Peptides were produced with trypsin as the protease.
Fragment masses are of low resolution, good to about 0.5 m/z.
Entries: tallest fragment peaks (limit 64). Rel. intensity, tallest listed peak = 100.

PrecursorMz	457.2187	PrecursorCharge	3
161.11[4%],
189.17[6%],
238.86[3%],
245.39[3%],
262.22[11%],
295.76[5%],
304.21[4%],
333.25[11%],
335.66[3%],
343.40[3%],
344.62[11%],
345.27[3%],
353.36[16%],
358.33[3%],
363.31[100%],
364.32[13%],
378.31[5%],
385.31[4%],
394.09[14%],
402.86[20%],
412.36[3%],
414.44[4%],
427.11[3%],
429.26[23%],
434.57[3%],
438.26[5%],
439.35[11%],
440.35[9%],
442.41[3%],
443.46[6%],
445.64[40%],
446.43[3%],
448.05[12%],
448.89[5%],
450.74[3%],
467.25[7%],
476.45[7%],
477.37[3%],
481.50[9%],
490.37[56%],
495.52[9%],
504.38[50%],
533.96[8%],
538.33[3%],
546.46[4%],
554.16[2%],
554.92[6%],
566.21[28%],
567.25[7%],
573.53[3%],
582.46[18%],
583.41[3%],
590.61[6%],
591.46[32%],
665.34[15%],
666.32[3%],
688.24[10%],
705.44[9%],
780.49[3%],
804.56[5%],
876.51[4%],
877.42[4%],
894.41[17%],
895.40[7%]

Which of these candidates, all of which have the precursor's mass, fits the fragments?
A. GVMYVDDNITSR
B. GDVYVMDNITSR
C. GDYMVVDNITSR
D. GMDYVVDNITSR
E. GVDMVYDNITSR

GMDYVVDNITSR, listed as D.

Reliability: 99%
Fragment assignments: y3 (363.31); b9++ (504.38); y10++ (591.46); b5 (566.21); y7++ (402.86); y10-H2O++ (582.46); b8 (894.41); y6++ (353.36); b6 (665.34); y3 isotope (364.32); b8++ (448.05); y2 (262.22); b6++ (333.25); y6 (705.44); b9-H2O++ (495.52); y9++ (533.96); y4 (476.45); b4 (467.25); b8 isotope (895.40); b5 isotope (567.25); b2 (189.17); b10++ (554.92); y7 (804.56); y5++ (295.76); a2 (161.11); b8-NH3 (877.42); b3 (304.21); b7 (780.49); b6 isotope (666.32); y3-H2O (345.27)